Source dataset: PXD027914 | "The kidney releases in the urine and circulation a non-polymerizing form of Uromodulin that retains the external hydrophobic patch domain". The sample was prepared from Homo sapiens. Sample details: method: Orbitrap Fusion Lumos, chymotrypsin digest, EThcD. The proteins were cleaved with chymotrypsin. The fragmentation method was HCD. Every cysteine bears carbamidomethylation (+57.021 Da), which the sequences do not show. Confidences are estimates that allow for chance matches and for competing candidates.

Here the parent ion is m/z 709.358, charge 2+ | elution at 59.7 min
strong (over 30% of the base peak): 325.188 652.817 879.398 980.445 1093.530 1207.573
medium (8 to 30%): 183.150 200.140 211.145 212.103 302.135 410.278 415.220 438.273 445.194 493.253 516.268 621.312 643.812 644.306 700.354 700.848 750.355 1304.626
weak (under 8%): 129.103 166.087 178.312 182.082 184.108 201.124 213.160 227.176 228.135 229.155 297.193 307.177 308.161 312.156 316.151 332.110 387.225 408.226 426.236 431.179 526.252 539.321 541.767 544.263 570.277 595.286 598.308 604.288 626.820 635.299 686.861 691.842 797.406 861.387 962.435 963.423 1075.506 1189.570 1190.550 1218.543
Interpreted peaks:
980.445  y8
652.817  y11(2+)
1207.573  y10
879.398  y7
325.188  b3
1093.530  y9
212.103  int PN
750.355  y6
700.848  p-NH3(2+)
644.306  y11-NH3(2+)
621.312  y5
183.150  a2
410.278  a4
211.145  b2
643.812  y11-H2O(2+)
438.273  b4
1304.626  y11
700.354  p-H2O(2+)
493.253  y4
200.140  int NL-CO
1190.550  y10-NH3
426.236  int PNLT
228.135  int NL
962.435  y8-H2O
963.423  y8-NH3
539.321  b5
166.087  y1
604.288  y10(2+)
626.820  b11(2+)
861.387  y7-H2O
297.193  a3
797.406  b7
184.108  int PN-CO
308.161  b3-NH3
598.308  b10(2+)
595.286  y10-H2O(2+)
1189.570  y10-H2O
307.177  b3-H2O
Rank 1: LPNLTEEQRNGF
ID confidence: 99%
Mods: none | Molecular formula: C61H96N18O21 | Matched intensity: 82% | Bonds covered: 10 of 11 | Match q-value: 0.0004 | Protein: Immunoglobulin G-binding protein A (spa, P38507) | Residues: 288-299 | Species: Staphylococcus aureus | Neutral mass: 1416.701 Da